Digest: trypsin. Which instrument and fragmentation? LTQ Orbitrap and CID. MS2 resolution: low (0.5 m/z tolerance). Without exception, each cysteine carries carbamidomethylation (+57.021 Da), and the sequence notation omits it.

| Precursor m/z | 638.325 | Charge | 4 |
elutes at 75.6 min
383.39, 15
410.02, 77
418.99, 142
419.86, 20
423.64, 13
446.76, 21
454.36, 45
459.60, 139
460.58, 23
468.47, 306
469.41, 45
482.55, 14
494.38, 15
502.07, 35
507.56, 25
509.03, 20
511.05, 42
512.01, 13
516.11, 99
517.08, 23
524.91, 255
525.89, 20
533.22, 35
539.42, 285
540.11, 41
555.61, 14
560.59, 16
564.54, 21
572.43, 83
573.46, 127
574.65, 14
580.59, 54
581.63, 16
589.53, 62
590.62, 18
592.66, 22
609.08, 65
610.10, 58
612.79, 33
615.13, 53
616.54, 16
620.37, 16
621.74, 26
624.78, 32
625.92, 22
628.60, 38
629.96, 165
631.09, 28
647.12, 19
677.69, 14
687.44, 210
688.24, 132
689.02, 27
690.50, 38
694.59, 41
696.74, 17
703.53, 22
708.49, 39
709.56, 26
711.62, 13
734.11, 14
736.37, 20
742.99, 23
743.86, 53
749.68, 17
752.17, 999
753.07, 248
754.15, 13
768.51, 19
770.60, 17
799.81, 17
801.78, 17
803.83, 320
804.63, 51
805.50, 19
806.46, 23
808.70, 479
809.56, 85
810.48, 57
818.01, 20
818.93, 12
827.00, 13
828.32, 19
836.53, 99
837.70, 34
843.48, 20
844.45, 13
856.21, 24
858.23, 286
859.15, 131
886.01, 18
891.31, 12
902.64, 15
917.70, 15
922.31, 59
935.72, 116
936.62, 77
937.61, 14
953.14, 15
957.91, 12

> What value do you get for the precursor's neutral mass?
A neutral mass of 2549.271 Da follows from (m/z − 1.00728) × 4.

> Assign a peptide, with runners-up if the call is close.
AATTHLLQVLEDLEQAHEEFQK (99%)

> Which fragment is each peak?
[(418.99, "b8²⁺"), (468.47, "b9²⁺"), (524.91, "b10²⁺"), (539.42, "y13³⁺"), (572.43, "y14³⁺"), (573.46, "y9²⁺"), (629.96, "y10²⁺"), (687.44, "y11²⁺"), (708.49, "b7"), (752.17, "y12²⁺"), (803.83, "y20³⁺"), (808.70, "y13²⁺"), (836.53, "b8"), (837.70, "b8 iso1"), (858.23, "y14²⁺"), (935.72, "b9 or b17²⁺")]

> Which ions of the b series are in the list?
b7, b8, b9 and b10.

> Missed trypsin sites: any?
No.

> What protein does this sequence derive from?
RasGAP-activating-like protein 1 (Rasal1, Q9Z268), residues 776 to 797.

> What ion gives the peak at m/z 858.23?
m/z 858.23 is due to y14²⁺, that is, the last 14 residues (VLEDLEQAHEEFQK), charge 2+.